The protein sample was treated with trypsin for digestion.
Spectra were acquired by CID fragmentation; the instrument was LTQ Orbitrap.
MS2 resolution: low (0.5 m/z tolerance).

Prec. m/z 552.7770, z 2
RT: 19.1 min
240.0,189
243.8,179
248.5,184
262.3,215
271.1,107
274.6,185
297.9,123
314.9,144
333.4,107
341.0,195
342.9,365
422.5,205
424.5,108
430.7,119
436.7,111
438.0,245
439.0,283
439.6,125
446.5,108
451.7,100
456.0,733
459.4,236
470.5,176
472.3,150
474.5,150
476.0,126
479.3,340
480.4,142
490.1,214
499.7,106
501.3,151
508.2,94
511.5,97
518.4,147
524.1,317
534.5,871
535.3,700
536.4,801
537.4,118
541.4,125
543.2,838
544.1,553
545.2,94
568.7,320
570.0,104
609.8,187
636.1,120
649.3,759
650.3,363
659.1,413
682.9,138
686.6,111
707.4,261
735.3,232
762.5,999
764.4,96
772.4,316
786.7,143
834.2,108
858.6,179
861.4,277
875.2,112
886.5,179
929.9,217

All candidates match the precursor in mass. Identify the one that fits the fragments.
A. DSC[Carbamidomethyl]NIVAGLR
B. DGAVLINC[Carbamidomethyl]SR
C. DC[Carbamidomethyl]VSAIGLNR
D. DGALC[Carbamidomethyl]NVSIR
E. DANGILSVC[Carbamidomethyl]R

B, which is DGAVLINC[Carbamidomethyl]SR. Matching the b and y ions to the spectrum gives 2 for A, 10 for B, 1 for C, 3 for D and 1 for E.

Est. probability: 0.99
What each peak is:
262.3 → y2
536.4 → y4
649.3 → y5
762.5 → y6
861.4 → y7
537.4 → y4 M+1
650.3 → y5 M+1